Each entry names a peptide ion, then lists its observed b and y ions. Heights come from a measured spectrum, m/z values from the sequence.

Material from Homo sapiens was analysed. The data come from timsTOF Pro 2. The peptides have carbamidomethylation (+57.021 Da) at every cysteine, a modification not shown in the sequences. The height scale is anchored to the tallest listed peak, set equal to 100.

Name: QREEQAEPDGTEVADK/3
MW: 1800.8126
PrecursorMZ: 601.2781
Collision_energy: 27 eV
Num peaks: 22
333.18 6 y3
336.16 20 b5^2
371.68 22 b6^2
414.21 13 b3
436.20 33 b7^2
466.22 31 y9^2
530.74 21 y10^2
542.24 22 b9^2
543.25 14 b4
561.29 6 y5
566.26 9 y11^2
662.34 18 y6
671.31 28 b5
685.79 25 b12^2
719.36 32 y7
735.33 18 b13^2
742.35 55 b6
834.38 26 y8
871.39 96 b7
931.44 100 y9
1060.48 13 y10
1131.52 14 y11

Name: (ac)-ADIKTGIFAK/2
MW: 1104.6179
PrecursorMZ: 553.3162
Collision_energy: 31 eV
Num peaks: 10
365.22 27 y3
535.32 38 y5
571.31 24 b5
628.33 65 b6
636.37 100 y6
741.41 34 b7
764.47 99 y7
877.55 37 y8
888.48 35 b8
992.58 46 y9

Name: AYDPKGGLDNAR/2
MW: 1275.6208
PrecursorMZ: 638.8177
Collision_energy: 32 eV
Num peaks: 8
350.13 100 b3
588.31 68 y5
632.30 90 b6
645.33 58 y6
702.35 73 y7
830.45 14 y8
927.50 80 y9
1042.53 59 y10

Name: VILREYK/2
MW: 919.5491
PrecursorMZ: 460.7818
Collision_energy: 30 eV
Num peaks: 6
213.16 7 b2
326.24 8 b3
439.22 6 y3
595.32 69 y4
708.40 100 y5
821.49 15 y6

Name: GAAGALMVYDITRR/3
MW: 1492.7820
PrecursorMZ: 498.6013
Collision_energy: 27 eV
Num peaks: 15
257.12 10 b4
328.16 34 b5
331.22 37 y2
412.22 16 y6^2
527.28 41 y8^2
545.35 6 y4
583.82 51 y9^2
619.34 41 y10^2
647.85 99 y11^2
660.34 34 b13^2
660.38 31 y5
683.37 100 y12^2
823.44 31 y6
922.51 39 y7
1166.64 5 y9

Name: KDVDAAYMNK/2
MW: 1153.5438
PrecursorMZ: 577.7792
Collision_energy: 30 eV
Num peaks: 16
244.13 84 b2
261.16 46 y2
343.20 73 b3
392.20 56 y3
458.22 77 b4
529.26 100 b5
555.26 62 y4
600.30 71 b6
626.30 55 y5
697.33 44 y6
763.36 25 b7
812.36 48 y7
894.40 35 b8
911.43 49 y8
1008.45 47 b9
1026.46 57 y9

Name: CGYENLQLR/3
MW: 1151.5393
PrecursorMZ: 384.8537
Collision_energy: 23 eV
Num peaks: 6
288.20 76 y2
381.12 81 b3
416.26 100 y3
510.17 68 b4
643.39 31 y5
737.29 39 b6

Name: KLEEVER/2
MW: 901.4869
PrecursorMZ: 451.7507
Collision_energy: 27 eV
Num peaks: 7
304.16 7 y2
371.23 3 b3
403.23 15 y3
532.27 28 y4
661.32 88 y5
728.38 6 b6
774.40 100 y6

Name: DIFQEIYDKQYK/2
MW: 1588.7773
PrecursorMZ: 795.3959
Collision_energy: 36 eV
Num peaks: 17
229.12 37 b2
376.19 14 b3
438.23 20 y3
504.25 35 b4
566.33 100 y4
633.29 25 b5
681.36 61 y5
746.37 20 b6
844.42 47 y6
909.44 5 b7
957.50 27 y7
1024.46 11 b8
1086.55 22 y8
1152.56 11 b9
1214.61 28 y9
1280.62 25 b10
1361.67 24 y10